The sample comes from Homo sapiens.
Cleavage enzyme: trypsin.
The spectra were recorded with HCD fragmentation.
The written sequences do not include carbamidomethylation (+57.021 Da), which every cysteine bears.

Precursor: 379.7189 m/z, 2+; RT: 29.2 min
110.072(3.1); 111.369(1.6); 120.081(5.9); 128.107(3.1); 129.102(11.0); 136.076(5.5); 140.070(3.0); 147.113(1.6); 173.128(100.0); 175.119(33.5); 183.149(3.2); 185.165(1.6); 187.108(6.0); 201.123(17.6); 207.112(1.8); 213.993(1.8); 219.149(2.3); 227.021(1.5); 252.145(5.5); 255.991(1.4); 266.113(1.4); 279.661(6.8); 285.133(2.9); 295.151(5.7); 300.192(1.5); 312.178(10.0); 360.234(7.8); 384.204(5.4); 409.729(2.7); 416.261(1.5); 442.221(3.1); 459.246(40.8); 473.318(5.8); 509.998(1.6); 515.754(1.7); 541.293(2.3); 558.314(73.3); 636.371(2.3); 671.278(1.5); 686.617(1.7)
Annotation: 175.12 is y1, 312.18 is y2, 459.25 is y3, 558.31 is y4, 279.66 is y4++, 201.12 is b2, 300.19 is b3, 295.15 is y2-NH3, 442.22 is y3-NH3, 541.29 is y4-NH3, 173.13 is a2, 285.13 is int FH, 384.20 is int VFH, 110.07 is H immonium, 120.08 is F immonium
Interpretation: SIVFHR, high, 85%
Elemental formula: C35H55N11O8; Theoretical neutral mass: 757.4235 Da; Error: -0.3 ppm; Protein match: GTP-binding nuclear protein Ran (RAN, P62826); Protein's organism: Homo sapiens; Neutral mass: 757.423 Da; Stretches of unproven order: S1-I2